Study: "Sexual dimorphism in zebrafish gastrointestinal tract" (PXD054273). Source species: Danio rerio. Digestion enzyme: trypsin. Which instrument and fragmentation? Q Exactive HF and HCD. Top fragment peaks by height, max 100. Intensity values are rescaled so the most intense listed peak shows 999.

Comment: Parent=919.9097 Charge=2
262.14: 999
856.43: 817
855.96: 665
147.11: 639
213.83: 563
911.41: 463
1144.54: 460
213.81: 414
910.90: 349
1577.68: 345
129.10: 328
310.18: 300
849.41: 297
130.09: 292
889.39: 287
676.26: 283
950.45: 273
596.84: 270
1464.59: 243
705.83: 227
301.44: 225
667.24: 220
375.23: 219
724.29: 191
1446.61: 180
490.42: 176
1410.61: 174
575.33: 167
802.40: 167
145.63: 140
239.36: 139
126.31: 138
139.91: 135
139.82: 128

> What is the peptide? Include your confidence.
SGSNWYH[Carbamidomethyl]TC[Carbamidomethyl]GGSLIDK 90%

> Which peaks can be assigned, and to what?
y_1-H2O: 129.10
y_1-NH3: 130.09
y_1: 147.11
y_2: 262.14
y_3: 375.23
y_5: 575.33
b_12-H2O^2: 667.24
b_12^2: 676.26
b_13-NH3^2: 724.29
y_8: 849.41
parent-H2O^2: 910.90
parent-NH3^2: 911.41
y_9: 950.45
y_10: 1144.54
b_13-H2O: 1446.61
b_13: 1464.59
b_14: 1577.68

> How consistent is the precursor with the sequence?
We calculate m/z 919.9100, so the error is -0.3 ppm.

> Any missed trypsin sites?
The peptide contains none.

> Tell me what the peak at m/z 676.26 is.
The signal at m/z 676.26 is annotated b_12^2: the first 12 residues (SGSNWYHTCGGS), charge 2+.